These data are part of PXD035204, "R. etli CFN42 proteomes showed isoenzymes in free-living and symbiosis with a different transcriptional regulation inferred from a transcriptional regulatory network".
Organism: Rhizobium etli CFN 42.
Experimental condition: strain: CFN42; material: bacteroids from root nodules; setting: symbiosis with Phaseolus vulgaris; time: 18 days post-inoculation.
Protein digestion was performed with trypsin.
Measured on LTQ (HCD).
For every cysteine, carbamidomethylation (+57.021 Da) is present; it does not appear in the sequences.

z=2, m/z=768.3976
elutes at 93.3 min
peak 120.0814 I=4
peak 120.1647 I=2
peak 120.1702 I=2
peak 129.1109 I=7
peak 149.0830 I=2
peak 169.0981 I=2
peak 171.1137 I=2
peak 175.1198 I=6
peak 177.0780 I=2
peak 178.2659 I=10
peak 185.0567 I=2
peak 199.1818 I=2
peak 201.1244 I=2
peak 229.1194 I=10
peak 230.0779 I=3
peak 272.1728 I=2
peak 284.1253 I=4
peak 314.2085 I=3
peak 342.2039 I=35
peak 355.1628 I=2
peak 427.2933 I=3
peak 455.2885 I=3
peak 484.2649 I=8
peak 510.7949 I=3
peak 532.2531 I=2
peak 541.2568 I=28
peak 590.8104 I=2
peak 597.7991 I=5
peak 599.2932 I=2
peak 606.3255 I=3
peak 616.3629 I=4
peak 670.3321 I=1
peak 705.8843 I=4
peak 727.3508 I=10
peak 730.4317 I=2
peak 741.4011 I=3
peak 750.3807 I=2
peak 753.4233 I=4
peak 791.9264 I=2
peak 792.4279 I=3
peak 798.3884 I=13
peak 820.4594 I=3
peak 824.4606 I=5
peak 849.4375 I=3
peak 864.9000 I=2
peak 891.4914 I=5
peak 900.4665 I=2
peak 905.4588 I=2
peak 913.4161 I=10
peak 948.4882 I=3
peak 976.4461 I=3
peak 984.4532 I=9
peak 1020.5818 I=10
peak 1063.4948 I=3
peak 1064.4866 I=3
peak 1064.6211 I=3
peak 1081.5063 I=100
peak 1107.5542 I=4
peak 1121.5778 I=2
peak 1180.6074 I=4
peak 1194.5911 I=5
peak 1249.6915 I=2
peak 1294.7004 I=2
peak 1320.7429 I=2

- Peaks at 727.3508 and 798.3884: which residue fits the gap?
  Gap 71.0376: alanine (A), residue mass 71.0371.

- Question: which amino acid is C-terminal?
  Arginine, R.

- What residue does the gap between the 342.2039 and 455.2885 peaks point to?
  Between the peaks lies a gap of 113.0846, matching leucine or isoleucine (L/I), for which the residue mass is 113.0841.

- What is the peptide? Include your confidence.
  LDILPADAGADATHR
Match confidence: almost certain, 99%
Alternative assignments: n/a

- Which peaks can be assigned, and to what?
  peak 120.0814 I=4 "?"
peak 120.1647 I=2 "?"
peak 120.1702 I=2 "?"
peak 129.1109 I=7 "?"
peak 149.0830 I=2 "?"
peak 169.0981 I=2 "internal PA"
peak 171.1137 I=2 "?"
peak 175.1198 I=6 "y(1)"
peak 177.0780 I=2 "?"
peak 178.2659 I=10 "?"
peak 185.0567 I=2 "?"
peak 199.1818 I=2 "?"
peak 201.1244 I=2 "a(2)"
peak 229.1194 I=10 "b(2)"
peak 230.0779 I=3 "?"
peak 272.1728 I=2 "?"
peak 284.1253 I=4 "internal PAD"
peak 314.2085 I=3 "a(3)"
peak 342.2039 I=35 "b(3)"
peak 355.1628 I=2 "internal PADA"
peak 427.2933 I=3 "a(4)"
peak 455.2885 I=3 "b(4)"
peak 484.2649 I=8 "y(4)"
peak 510.7949 I=3 "?"
peak 532.2531 I=2 "y(11)-H2O++"
peak 541.2568 I=28 "y(11)++"
peak 590.8104 I=2 "?"
peak 597.7991 I=5 "y(12)++"
peak 599.2932 I=2 "y(5)"
peak 606.3255 I=3 "?"
peak 616.3629 I=4 "?"
peak 670.3321 I=1 "y(6)"
peak 705.8843 I=4 "?"
peak 727.3508 I=10 "y(7)"
peak 730.4317 I=2 "?"
peak 741.4011 I=3 "?"
peak 750.3807 I=2 "?"
peak 753.4233 I=4 "?"
peak 791.9264 I=2 "?"
peak 792.4279 I=3 "?"
peak 798.3884 I=13 "y(8)"
peak 820.4594 I=3 "?"
peak 824.4606 I=5 "?"
peak 849.4375 I=3 "?"
peak 864.9000 I=2 "?"
peak 891.4914 I=5 "?"
peak 900.4665 I=2 "?"
peak 905.4588 I=2 "?"
peak 913.4161 I=10 "y(9)"
peak 948.4882 I=3 "?"
peak 976.4461 I=3 "?"
peak 984.4532 I=9 "y(10)"
peak 1020.5818 I=10 "?"
peak 1063.4948 I=3 "y(11)-H2O"
peak 1064.4866 I=3 "y(11)-NH3"
peak 1064.6211 I=3 "?"
peak 1081.5063 I=100 "y(11)"
peak 1107.5542 I=4 "?"
peak 1121.5778 I=2 "?"
peak 1180.6074 I=4 "?"
peak 1194.5911 I=5 "y(12)"
peak 1249.6915 I=2 "?"
peak 1294.7004 I=2 "?"
peak 1320.7429 I=2 "?"